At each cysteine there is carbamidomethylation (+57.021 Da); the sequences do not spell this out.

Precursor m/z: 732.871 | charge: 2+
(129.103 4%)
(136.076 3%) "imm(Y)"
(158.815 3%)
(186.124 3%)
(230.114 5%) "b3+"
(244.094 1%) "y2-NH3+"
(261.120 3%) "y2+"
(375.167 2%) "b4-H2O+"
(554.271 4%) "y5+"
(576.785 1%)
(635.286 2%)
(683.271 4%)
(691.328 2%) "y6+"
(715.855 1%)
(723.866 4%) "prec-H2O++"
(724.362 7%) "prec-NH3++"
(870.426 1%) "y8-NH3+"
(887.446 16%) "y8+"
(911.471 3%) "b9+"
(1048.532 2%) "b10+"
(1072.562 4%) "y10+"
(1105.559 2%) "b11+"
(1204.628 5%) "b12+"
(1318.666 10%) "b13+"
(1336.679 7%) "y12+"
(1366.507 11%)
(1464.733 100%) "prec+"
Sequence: GATYGKPVHHGVNQ
Conf.: very strong
Close rivals: none close
Molecular formula: C64H97N21O19
Monoisotopic mass: 1463.7270 Da
Matched intensity: 87%
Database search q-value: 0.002
Protein: Large ribosomal subunit protein eL15 (RPL15, P61313)
Residues: 78-91
Protein's organism: Homo sapiens
Neutral mass: 1463.727 Da
Order not fixed by the main ion series: G1-A2, G5-K6, P7-V8

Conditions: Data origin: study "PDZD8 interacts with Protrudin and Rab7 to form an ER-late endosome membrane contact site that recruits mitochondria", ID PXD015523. The biological source of the sample is Homo sapiens. The sample: strain: HCT116; material: cells; treatment: DSP crosslinking; extract: immunoprecipitation, on-bead tryptic digest. Proteins were proteolysed with trypsin. The mass spectrometer used for acquisition was Q Exactive Plus. Multiply charged fragments may be listed at their singly charged m/z, since the data were charge-deconvoluted.